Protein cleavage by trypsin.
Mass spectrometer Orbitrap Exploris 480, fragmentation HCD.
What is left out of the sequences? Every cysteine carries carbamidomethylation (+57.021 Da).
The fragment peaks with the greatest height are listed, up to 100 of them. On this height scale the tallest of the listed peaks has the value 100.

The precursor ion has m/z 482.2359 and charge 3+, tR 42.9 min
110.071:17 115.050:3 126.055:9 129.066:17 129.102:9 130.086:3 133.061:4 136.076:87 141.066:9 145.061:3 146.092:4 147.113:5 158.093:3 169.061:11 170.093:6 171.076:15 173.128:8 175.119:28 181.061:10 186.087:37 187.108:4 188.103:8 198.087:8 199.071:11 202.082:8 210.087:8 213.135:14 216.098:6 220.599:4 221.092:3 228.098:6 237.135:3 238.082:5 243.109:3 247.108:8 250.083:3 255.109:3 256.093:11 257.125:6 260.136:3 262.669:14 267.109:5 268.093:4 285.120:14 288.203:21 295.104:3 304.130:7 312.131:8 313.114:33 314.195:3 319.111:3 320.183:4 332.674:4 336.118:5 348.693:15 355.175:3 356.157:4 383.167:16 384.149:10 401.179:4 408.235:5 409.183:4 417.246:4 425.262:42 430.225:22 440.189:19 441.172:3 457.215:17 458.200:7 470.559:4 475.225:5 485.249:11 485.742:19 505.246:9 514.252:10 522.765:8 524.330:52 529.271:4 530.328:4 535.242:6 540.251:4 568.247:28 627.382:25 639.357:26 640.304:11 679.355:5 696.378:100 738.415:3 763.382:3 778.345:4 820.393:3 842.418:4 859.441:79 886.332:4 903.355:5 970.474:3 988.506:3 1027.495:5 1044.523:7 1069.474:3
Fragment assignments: imm H (110.071), GG internal (115.050), GA internal (129.066), imm Y (136.076), SG internal (145.061), y1-NH3 (158.093), y1 (175.119), GQ internal (186.087), a2 (188.103), b2-H2O (198.087), b2-NH3 (199.071), SGG internal (202.082), y3 2+ (213.135), b2 (216.098), YG internal (221.092), VH internal (237.135), GGAG internal (243.109), b3-H2O (255.109), b3-NH3 (256.093), AGQ internal (257.125), y4 2+ (262.669), y2 (288.203), b4-H2O (312.131), b4-NH3 (313.114), y5 2+ (320.183), YGD internal (336.118), y6 2+ (348.693), b5-H2O (383.167), b5-NH3 (384.149), b5 (401.179), y3-NH3 (408.235), GDVH internal (409.183), y3 (425.262), y7 2+ (430.225), b6-H2O (440.189), b6-NH3 (441.172), b6 (458.200), y8-H2O 2+ (485.249), y8-NH3 2+ (485.742), y9-NH3 2+ (514.252), y9 2+ (522.765), y4 (524.330), b7-H2O (568.247), y5 (639.357), y6-NH3 (679.355), y6 (696.378), y7-NH3 (842.418), y7 (859.441), b10-H2O (903.355), y8-NH3 (970.474), y9-NH3 (1027.495), y9 (1044.523)
ID: QSGGAGQYGDVHIR (confidence 99%)
Modifications: none
Chemical formula: C60H93N21O21
Monoisotopic mass: 1443.6855 Da
Error: +0.3 ppm
Explained intensity: 74%
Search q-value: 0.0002
Measured neutral mass: 1443.686 Da
Order not shown by the fragments: Q1-S2, G3-A5